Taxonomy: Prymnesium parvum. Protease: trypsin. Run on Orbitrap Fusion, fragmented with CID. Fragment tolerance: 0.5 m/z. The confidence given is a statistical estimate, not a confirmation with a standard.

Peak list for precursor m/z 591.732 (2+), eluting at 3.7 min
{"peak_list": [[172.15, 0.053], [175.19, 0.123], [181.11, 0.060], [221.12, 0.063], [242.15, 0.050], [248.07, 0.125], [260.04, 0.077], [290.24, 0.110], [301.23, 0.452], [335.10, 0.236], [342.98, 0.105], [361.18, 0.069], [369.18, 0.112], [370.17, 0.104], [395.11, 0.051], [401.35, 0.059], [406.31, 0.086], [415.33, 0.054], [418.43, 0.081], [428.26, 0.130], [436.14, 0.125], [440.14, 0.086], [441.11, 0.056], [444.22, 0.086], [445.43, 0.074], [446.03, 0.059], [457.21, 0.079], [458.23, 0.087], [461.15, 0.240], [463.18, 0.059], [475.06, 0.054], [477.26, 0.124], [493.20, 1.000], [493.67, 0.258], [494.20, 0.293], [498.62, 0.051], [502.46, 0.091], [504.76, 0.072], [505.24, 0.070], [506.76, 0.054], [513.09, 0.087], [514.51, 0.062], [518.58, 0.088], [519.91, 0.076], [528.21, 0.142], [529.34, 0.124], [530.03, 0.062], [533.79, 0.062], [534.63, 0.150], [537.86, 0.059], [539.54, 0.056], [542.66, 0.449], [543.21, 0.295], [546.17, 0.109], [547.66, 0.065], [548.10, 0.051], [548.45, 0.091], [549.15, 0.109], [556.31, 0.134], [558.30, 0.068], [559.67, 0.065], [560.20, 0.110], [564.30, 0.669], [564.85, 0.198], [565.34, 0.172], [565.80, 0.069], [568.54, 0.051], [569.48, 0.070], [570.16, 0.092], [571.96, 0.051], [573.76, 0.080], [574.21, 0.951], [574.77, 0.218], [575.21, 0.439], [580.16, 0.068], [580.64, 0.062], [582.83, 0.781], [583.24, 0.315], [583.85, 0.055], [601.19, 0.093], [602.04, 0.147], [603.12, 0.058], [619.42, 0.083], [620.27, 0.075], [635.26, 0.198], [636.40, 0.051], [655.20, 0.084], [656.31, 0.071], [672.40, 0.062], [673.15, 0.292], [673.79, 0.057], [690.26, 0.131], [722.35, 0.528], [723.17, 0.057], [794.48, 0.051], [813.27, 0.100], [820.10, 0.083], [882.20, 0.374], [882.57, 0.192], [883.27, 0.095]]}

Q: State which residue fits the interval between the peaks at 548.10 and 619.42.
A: The gap equals 71.32 and corresponds to alanine (A), which has a residue mass of 71.04.

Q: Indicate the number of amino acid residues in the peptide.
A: Number of residues: 11.

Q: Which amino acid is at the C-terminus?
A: R = arginine.

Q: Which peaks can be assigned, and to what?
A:
y_1 +R: 175.19
y_2 +C(cam): 335.10
y_3 +T: 436.14
y_4 +G: 493.20
y_5 +A: 564.30
y_6 +A: 635.26
y_7 +S: 722.35
y_8 +C(cam): 882.20
b_2 +NG: 172.15
b_3 +E: 301.23
b_4 +C(cam): 461.15
b_5 +S: 548.10
b_6 +A: 619.42
b_7 +A: 690.26
b_4-NH3: 444.22
b_6-H2O: 601.19
b_7-H2O: 672.40
b_7-NH3: 673.15
p-H2O++: 582.83
y_6 iso1: 636.40
y_7 iso1: 723.17

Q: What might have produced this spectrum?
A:
1. NGEC(cam)SAAGTC(cam)R | confident, 99%

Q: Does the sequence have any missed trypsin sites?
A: Count: 0.

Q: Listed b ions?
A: b2, b3, b4, b5, b6 and b7.